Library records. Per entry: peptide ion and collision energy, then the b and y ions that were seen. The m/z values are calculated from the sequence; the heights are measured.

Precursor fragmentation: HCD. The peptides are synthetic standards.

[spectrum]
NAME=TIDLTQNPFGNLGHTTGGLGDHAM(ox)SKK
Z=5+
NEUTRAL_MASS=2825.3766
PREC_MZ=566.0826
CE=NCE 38
mass/charge,intensity,ion
147.113,41.6,y1
215.139,57.2,b2
275.208,11.5,y2
330.166,100.0,b3
359.189,17.9,y6^2+
440.219,13.1,y13^3+
443.250,19.7,b4
445.213,8.3,y8^2+
485.905,3.6,y14^3+
501.755,3.6,y9^2+
509.275,14.3,y4
530.266,6.2,y10^2+
544.298,10.9,b5
558.777,9.9,y11^2+
580.312,24.8,y5
599.628,13.3,y18^3+
609.301,15.7,y12^2+
648.651,9.9,y19^3+
659.825,13.7,y13^2+
672.356,6.9,b6
681.002,13.5,y20^3+
717.371,24.1,y6
728.354,6.8,y14^2+
756.865,13.6,y15^2+
786.399,4.6,b7
795.385,7.6,y23^3+
813.407,4.7,y16^2+
832.398,4.2,y7
871.422,4.4,y25^3+
889.420,12.0,y8
898.939,13.5,y18^2+
972.473,8.3,y19^2+
1021.000,4.3,y20^2+
1116.547,8.9,y11
1217.594,9.2,y12
1318.642,5.8,y13

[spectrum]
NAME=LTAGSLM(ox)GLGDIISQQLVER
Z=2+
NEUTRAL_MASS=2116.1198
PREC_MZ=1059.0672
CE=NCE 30
mass/charge,intensity,ion
175.119,21.7,y1
304.162,21.2,y2
343.198,7.2,b4
403.230,21.3,y3
430.230,9.5,b5
516.314,10.5,y4
644.373,15.1,y5
690.349,9.9,b7
747.371,10.1,b8
772.431,8.1,y6
859.463,61.1,y7
860.455,23.6,b9
916.483,6.1,y17^2+
972.547,40.7,y8
1032.503,9.1,b11
1085.631,28.8,y9
1200.658,20.9,y10
1257.680,100.0,y11
1258.671,29.5,b13
1370.764,18.4,y12
1427.785,56.7,y13
1574.821,21.6,y14

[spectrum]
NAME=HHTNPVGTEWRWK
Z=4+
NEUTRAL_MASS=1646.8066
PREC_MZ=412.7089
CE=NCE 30
mass/charge,intensity,ion
138.066,2.9,b2^2+
147.113,11.1,y1
188.590,2.4,b3^2+
245.611,39.1,b4^2+
275.125,68.0,b2
294.138,20.6,b5^2+
333.192,7.7,y2
338.190,23.6,y4^2+
376.173,9.5,b3
386.873,22.2,y9^3+
402.711,11.4,y5^2+
453.235,20.0,y6^2+
481.746,100.0,y7^2+
489.293,13.9,y3
490.216,92.1,b4
531.280,28.7,y8^2+
579.806,27.5,y9^2+
675.373,53.9,y4
804.415,33.3,y5
905.463,4.6,y6
962.484,43.1,y7
1061.553,7.8,y8

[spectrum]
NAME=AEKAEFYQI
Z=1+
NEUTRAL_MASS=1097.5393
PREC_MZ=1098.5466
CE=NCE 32
mass/charge,intensity,ion
201.087,30.6,b2
260.160,20.8,y2
329.182,44.9,b3
400.219,83.3,b4
529.262,100.0,b5
676.330,83.7,b6
839.393,67.3,b7
898.467,23.9,y7
967.452,46.9,b8

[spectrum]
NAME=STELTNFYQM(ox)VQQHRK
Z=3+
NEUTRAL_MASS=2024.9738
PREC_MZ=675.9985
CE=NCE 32
mass/charge,intensity,ion
147.113,47.8,y1
189.087,71.1,b2
303.214,28.1,y2
318.130,50.9,b3
431.214,12.2,b4
440.273,31.6,y3
471.751,6.3,y7^2+
532.261,4.4,b5
535.780,14.5,y8^2+
568.331,32.3,y4
617.311,44.8,y9^2+
690.846,45.5,y10^2+
696.390,45.8,y5
747.867,53.9,y11^2+
795.458,32.3,y6
798.391,100.0,y12^2+
854.933,64.6,y13^2+
919.454,47.1,y14^2+
942.494,29.2,y7
1070.552,25.9,y8
1233.616,14.4,y9
1380.684,4.2,y10

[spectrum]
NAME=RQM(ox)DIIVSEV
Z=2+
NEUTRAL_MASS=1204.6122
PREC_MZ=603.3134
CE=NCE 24
mass/charge,intensity,ion
118.086,6.2,y1
247.129,13.1,y2
330.660,8.1,b5^2+
334.161,38.2,y3
387.202,22.5,b6^2+
433.229,11.6,y4
436.737,34.3,b7^2+
480.253,14.3,b8^2+
544.774,8.2,b9^2+
660.313,26.1,b5
773.397,84.6,b6
872.466,100.0,b7
959.498,36.5,b8
1088.541,11.5,b9

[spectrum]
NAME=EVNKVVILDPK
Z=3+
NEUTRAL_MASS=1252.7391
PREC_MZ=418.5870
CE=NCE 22
mass/charge,intensity,ion
147.113,3.0,y1
229.118,12.7,b2
236.642,2.1,y4^2+
244.166,100.0,y2
285.666,0.4,b5^2+
293.184,6.1,y5^2+
335.200,1.4,b6^2+
342.718,1.8,y6^2+
359.193,6.6,y3
391.742,1.2,b7^2+
392.252,0.4,y7^2+
448.284,0.8,b8^2+
456.300,0.3,y8^2+
471.256,3.2,b4
472.277,34.0,y4
505.798,1.0,b9^2+
513.321,7.2,y9^2+
554.324,1.2,b10^2+
562.856,1.1,y10^2+
570.325,9.2,b5
585.361,63.1,y5
669.393,12.0,b6
684.429,11.6,y6
782.477,10.3,b7
783.497,5.3,y7

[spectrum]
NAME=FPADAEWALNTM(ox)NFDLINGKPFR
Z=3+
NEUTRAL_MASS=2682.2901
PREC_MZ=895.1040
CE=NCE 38
mass/charge,intensity,ion
175.119,34.3,y1
245.128,38.8,b2
302.682,2.3,y5^2+
316.166,6.7,b3
322.187,6.1,y2
359.703,5.0,y6^2+
419.240,100.0,y3
431.193,18.1,b4
472.787,4.2,y8^2+
502.230,9.3,b5
530.301,4.2,y9^2+
547.335,10.3,y4
604.357,96.7,y5
631.272,17.4,b6
718.399,50.3,y6
817.352,12.3,b7
831.484,25.8,y7
888.389,21.2,b8
944.568,29.7,y8
1001.473,15.1,b9
1059.595,27.9,y9
1206.663,14.4,y10
1320.706,12.2,y11

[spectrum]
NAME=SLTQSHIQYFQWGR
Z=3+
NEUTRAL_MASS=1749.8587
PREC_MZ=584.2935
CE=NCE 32
mass/charge,intensity,ion
175.119,94.1,y1
201.123,89.2,b2
232.140,15.0,y2
418.220,34.7,y3
546.278,51.5,y4
617.809,35.4,y9^2+
661.325,45.6,y10^2+
693.347,48.0,y5
775.879,100.0,y12^2+
856.410,43.5,y6
984.469,54.0,y7
1097.553,37.7,y8

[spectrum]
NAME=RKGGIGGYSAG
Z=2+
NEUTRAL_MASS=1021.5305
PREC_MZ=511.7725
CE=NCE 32
mass/charge,intensity,ion
147.076,67.2,y2
234.108,33.6,y3
395.222,40.5,b8^2+
438.738,55.6,b9^2+
474.257,47.1,b10^2+
569.352,28.5,b6
626.373,79.1,b7
789.437,100.0,b8
876.469,72.2,b9

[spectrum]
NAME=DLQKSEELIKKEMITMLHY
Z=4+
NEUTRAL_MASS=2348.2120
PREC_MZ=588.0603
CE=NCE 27
mass/charge,intensity,ion
182.081,57.4,y1
229.118,81.5,b2
319.140,18.4,y2
332.660,15.9,y5^2+
432.224,23.4,y3
472.240,14.3,b8^2+
507.284,27.3,y12^3+
550.298,15.2,y13^3+
562.643,19.6,b14^3+
563.265,22.9,y4
622.323,18.4,y15^3+
647.338,21.2,y10^2+
664.312,100.0,y5
665.021,41.1,y16^3+
703.880,24.5,y11^2+
707.708,37.6,y17^3+
721.398,17.7,b12^2+
723.387,40.1,b18^3+
745.402,12.5,y18^3+
760.422,19.8,y12^2+
777.396,22.4,y6
830.389,28.1,b7
843.461,20.2,b14^2+
943.473,20.5,b8
1016.047,21.0,b17^2+

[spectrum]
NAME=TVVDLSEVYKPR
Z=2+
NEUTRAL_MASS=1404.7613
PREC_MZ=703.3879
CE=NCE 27
mass/charge,intensity,ion
175.119,5.7,y1
201.123,76.8,b2
272.172,29.6,y2
300.192,12.2,b3
400.267,15.8,y3
415.219,25.0,b4
439.740,5.5,y7^2+
496.282,19.3,y8^2+
528.303,7.2,b5
553.796,16.0,y9^2+
563.330,28.6,y4
603.330,100.0,y10^2+
615.335,3.3,b6
652.864,7.5,y11^2+
662.398,25.0,y5
744.377,2.1,b7
791.441,25.3,y6
843.446,5.2,b8
878.473,87.6,y7
991.557,34.2,y8
1006.509,2.3,b9
1106.584,67.9,y9
1205.652,76.3,y10

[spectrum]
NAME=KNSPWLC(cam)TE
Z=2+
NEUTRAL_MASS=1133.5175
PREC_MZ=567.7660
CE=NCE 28
mass/charge,intensity,ion
148.060,61.9,y1
243.145,13.1,b2
249.108,100.0,y2
307.158,4.1,b5^2+
330.177,29.6,b3
363.700,11.8,b6^2+
409.139,71.9,y3
443.716,5.7,b7^2+
522.223,16.2,y4
613.309,48.8,b5
726.393,99.6,b6
805.355,19.2,y6
886.424,43.1,b7
987.472,13.1,b8

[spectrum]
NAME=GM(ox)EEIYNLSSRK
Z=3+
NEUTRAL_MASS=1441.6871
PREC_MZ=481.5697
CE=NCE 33
mass/charge,intensity,ion
147.113,4.3,y1
195.627,0.6,y3^2+
205.064,28.2,b2
239.143,7.5,y4^2+
295.685,7.7,y5^2+
303.214,2.3,y2
334.107,7.0,b3
352.706,7.6,y6^2+
390.246,20.1,y3
434.238,24.3,y7^2+
463.149,7.9,b4
477.278,100.0,y4
490.780,17.9,y8^2+
555.301,11.9,y9^2+
576.233,4.8,b5
590.362,40.4,y5
619.822,23.9,y10^2+
704.405,46.6,y6
867.468,34.3,y7
980.552,7.2,y8
1109.595,0.5,y9